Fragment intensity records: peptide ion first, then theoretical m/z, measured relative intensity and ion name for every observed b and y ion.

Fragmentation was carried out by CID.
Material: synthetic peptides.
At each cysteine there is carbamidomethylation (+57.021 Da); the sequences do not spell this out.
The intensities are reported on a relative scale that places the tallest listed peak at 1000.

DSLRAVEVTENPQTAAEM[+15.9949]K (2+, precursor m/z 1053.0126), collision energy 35
BEGIN PEAKS
1) mz=1214.601 i=1000 id=b11
2) mz=1100.558 i=533 id=b10
3) mz=891.424 i=471 id=y8
4) mz=870.468 i=403 id=b8
5) mz=771.400 i=335 id=b7
6) mz=1005.467 i=291 id=y9
7) mz=1811.877 i=285 id=b17
8) mz=1611.797 i=224 id=b15
9) mz=1235.557 i=221 id=y11
10) mz=1439.713 i=191 id=b13
11) mz=1682.834 i=163 id=b16
12) mz=1334.626 i=160 id=y12
13) mz=971.516 i=144 id=b9
14) mz=642.357 i=140 id=b6
15) mz=1540.760 i=130 id=b14
16) mz=1463.668 i=93 id=y13
17) mz=494.228 i=89 id=y4
18) mz=666.313 i=85 id=y6
19) mz=565.265 i=81 id=y5
20) mz=1134.510 i=72 id=y10
21) mz=472.251 i=70 id=b4
22) mz=423.191 i=37 id=y3
23) mz=841.921 i=37 id=b16++
24) mz=951.983 i=35 id=y17++
25) mz=656.331 i=32 id=b12++
26) mz=1311.654 i=30 id=b12
27) mz=895.441 i=30 id=y16++
28) mz=1633.774 i=29 id=y15
29) mz=979.960 i=29 id=b18++
30) mz=543.289 i=28 id=b5
31) mz=770.884 i=22 id=b14++
32) mz=906.442 i=20 id=b17++
33) mz=667.816 i=18 id=y12++
34) mz=794.371 i=15 id=y7
35) mz=1958.912 i=11 id=b18
36) mz=294.148 i=9 id=y2
37) mz=817.391 i=7 id=y15++
38) mz=486.261 i=6 id=b9++
39) mz=732.338 i=6 id=y13++
40) mz=503.237 i=6 id=y9++
41) mz=550.783 i=4 id=b10++
42) mz=1789.875 i=3 id=y16
43) mz=720.360 i=2 id=b13++
44) mz=316.150 i=2 id=b3
END PEAKS

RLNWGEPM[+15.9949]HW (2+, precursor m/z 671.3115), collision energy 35
BEGIN PEAKS
1) mz=756.379 i=1000 id=b6
2) mz=569.267 i=594 id=b9++
3) mz=1000.467 i=399 id=b8
4) mz=586.244 i=378 id=y4
5) mz=342.156 i=224 id=y2
6) mz=570.315 i=87 id=b4
7) mz=627.336 i=66 id=b5
8) mz=1137.526 i=55 id=b9
9) mz=384.235 i=45 id=b3
10) mz=772.308 i=42 id=y6
11) mz=853.432 i=32 id=b7
12) mz=958.388 i=26 id=y7
13) mz=427.219 i=21 id=b7++
14) mz=500.737 i=21 id=b8++
15) mz=489.191 i=20 id=y3
16) mz=205.097 i=17 id=y1
17) mz=270.192 i=12 id=b2
18) mz=1072.431 i=10 id=y8
19) mz=593.261 i=10 id=y9++
20) mz=715.287 i=10 id=y5
21) mz=314.172 i=4 id=b5++
22) mz=1185.515 i=3 id=y9
23) mz=358.147 i=1 id=y5++
END PEAKS

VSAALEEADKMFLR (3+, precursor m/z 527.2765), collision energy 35
BEGIN PEAKS
1) mz=697.361 i=1000 id=y12++
2) mz=740.877 i=498 id=y13++
3) mz=661.842 i=214 id=y11++
4) mz=626.324 i=180 id=y10++
5) mz=569.782 i=100 id=y9++
6) mz=435.271 i=63 id=y3
7) mz=187.108 i=41 id=b2
8) mz=505.260 i=38 id=y8++
9) mz=703.355 i=25 id=b13++
10) mz=809.434 i=24 id=y6
11) mz=442.266 i=22 id=b5
12) mz=329.182 i=15 id=b4
13) mz=566.312 i=12 id=y4
14) mz=694.407 i=11 id=y5
15) mz=405.221 i=10 id=y6++
16) mz=571.309 i=10 id=b6
17) mz=258.145 i=10 id=b3
18) mz=507.759 i=9 id=b10++
19) mz=440.739 i=9 id=y7++
20) mz=573.279 i=7 id=b11++
21) mz=347.707 i=7 id=y5++
22) mz=700.351 i=5 id=b7
23) mz=175.119 i=5 id=y1
24) mz=1014.510 i=5 id=b10
25) mz=288.203 i=4 id=y2
26) mz=283.660 i=4 id=y4++
27) mz=886.415 i=4 id=b9
28) mz=771.388 i=2 id=b8
29) mz=218.139 i=2 id=y3++
30) mz=880.471 i=2 id=y7
31) mz=1145.551 i=1 id=b11
32) mz=646.813 i=1 id=b12++
33) mz=1009.514 i=1 id=y8
34) mz=1322.677 i=1 id=y11
END PEAKS